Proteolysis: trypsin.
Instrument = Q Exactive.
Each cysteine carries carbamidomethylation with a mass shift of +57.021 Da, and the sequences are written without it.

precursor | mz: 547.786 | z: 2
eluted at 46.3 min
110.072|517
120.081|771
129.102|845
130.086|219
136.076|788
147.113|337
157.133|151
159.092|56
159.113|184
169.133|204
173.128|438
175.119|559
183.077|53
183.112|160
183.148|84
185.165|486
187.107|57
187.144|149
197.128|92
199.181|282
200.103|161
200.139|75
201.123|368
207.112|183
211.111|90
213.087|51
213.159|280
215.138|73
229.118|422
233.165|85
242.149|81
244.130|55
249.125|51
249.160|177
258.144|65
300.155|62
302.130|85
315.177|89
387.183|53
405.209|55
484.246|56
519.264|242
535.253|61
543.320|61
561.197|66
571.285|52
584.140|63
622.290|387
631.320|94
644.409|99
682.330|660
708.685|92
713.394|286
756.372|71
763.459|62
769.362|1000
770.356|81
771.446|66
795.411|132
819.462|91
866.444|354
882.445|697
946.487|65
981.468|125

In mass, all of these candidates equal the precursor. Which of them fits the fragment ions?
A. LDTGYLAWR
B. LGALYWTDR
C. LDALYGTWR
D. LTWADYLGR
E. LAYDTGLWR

Result: C, LDALYGTWR. b and y ions that find a matching peak: 5 for A, 3 for B, 8 for C, 3 for D and 2 for E.

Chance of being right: 99%
Fragment matches: Y immonium = 136.076; W immonium = 159.092; y1 = 175.119; a2 = 201.123; b2-H2O = 211.111; b2 = 229.118; b3 = 300.155; int ALYG = 405.209; y4 = 519.264; y5 = 682.330; y6 = 795.411; y7 = 866.444; y8 = 981.468